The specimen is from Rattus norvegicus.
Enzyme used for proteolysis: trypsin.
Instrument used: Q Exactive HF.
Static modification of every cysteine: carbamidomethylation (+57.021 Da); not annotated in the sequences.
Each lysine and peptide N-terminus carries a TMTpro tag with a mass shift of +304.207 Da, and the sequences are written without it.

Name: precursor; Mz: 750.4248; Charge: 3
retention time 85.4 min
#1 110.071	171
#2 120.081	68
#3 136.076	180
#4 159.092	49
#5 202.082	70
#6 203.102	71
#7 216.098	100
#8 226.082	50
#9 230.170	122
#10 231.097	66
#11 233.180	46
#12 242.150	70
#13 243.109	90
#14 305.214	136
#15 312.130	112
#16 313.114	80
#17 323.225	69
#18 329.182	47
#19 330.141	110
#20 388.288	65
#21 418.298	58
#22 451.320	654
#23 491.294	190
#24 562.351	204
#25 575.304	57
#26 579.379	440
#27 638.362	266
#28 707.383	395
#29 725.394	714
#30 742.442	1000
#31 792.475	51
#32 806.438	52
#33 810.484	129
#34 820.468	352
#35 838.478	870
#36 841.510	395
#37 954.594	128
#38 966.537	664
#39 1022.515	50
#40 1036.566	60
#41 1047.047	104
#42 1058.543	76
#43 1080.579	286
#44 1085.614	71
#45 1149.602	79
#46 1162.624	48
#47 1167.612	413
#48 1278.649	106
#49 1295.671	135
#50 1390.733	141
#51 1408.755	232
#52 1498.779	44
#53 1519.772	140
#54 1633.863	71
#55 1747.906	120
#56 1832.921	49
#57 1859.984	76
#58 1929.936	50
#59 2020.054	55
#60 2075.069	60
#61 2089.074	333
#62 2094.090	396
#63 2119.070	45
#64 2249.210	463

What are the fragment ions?
451.320 (y1 +K), 579.379 (y2 +Q), 742.442 (y3 +Y), 841.510 (y4 +V), 954.594 (y5 +L), 491.294 (b1 +W), 638.362 (b2 +F), 725.394 (b3 +S), 838.478 (b4 +I), 966.537 (b5 +Q), 1080.579 (b6 +N), 1167.612 (b7 +S), 1295.671 (b8 +Q), 1408.755 (b9 +L), 562.351 (y2-NH3), 707.383 (b3-H2O), 820.468 (b4-H2O), 1149.602 (b7-H2O), 1278.649 (b8-NH3), 1390.733 (b9-H2O), 810.484 (a4), 202.082 (int. NS), 216.098 (int. SQ), 242.150 (int. IQ), 243.109 (int. QN), 312.130 (int. QNS-H2O), 329.182 (int. SIQ), 330.141 (int. QNS), 120.081 (F immonium), 136.076 (Y immonium), 159.092 (W immonium), 305.214 (whole tag)

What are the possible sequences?
WFSIQNSQLVYQK
Assignment confidence: 99%

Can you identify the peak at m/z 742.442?
m/z 742.442 is identified as y3, representing the last 3 residues (YQK), charge 1+.